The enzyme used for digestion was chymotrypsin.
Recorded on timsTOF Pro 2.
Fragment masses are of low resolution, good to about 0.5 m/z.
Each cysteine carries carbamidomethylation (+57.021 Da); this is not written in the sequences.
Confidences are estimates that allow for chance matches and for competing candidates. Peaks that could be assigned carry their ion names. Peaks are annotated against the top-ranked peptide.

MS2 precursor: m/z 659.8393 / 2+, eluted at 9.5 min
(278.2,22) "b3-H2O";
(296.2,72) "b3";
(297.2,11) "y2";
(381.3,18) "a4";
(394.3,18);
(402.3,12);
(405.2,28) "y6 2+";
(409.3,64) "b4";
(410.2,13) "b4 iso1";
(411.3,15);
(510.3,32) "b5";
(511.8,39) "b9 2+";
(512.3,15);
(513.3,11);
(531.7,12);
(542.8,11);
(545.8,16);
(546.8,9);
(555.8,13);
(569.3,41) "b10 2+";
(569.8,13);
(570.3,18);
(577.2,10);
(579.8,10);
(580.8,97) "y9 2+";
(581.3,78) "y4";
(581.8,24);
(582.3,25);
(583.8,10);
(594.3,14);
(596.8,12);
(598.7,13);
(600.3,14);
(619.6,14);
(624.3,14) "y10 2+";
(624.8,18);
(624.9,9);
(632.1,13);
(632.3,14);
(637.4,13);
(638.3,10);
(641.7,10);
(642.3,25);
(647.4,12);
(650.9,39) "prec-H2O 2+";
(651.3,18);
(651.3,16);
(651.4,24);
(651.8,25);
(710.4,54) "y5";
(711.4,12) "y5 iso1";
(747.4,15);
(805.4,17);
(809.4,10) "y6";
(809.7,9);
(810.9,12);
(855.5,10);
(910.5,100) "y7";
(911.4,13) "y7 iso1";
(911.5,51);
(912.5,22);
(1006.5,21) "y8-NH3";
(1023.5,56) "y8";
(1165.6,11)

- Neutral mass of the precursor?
  Taking the proton mass 1.00728 off the m/z and then multiplying by 2 gives 1317.664 Da.

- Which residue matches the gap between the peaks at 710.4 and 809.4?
  The observed gap, 99.0, agrees with the residue mass of valine (V), 99.1.

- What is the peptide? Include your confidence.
    ASHITVERKDY 0.99

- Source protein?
  Neurofilament medium polypeptide (NEFM, P07197), residues 251 to 261.